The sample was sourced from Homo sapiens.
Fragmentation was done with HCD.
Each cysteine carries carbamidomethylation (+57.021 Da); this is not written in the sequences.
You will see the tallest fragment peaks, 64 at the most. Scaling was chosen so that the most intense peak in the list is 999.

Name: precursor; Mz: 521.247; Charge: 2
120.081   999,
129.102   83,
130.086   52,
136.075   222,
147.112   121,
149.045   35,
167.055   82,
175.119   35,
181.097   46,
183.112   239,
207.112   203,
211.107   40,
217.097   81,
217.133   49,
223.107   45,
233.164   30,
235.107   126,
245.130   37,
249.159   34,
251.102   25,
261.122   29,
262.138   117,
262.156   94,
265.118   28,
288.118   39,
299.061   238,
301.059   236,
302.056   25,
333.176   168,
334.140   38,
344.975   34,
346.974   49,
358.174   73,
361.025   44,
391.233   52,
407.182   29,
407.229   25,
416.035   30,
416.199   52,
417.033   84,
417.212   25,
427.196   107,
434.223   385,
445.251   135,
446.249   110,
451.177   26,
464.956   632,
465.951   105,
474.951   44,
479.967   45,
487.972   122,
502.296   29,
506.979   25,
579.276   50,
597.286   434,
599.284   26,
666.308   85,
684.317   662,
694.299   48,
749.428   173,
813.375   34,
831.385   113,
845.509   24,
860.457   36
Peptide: [Gln->pyro-Glu]-QVFSYTADK 99%
Modifications: cyclisation to pyroglutamate on the N-terminus | Calculated monoisotopic mass: 1040.4815 Da | Share of listed intensity explained: 61% | Bonds covered: 7 of 8 | Stretches of unproven order: Q1-V2
Peaks accounted for: immonium F (120.081) | y1-H2O (129.102) | y1-NH3 (130.086) | immonium Y (136.075) | y1 (147.112) | a2 (183.112) | internal FS-CO (207.112) | b2 (211.107) | internal FS-H2O (217.097) | internal SY-CO (223.107) | internal FS (235.107) | internal SY (251.102) | y2 (262.138) | internal YT (265.118) | internal TAD (288.118) | y3 (333.176) | b3 (358.174) | y7++ (416.199) | b4-H2O (427.196) | y4 (434.223) | internal YTAD (451.177) | y5-H2O (579.276) | y5 (597.286) | y6-H2O (666.308) | y6 (684.317) | y7-H2O (813.375) | y7 (831.385)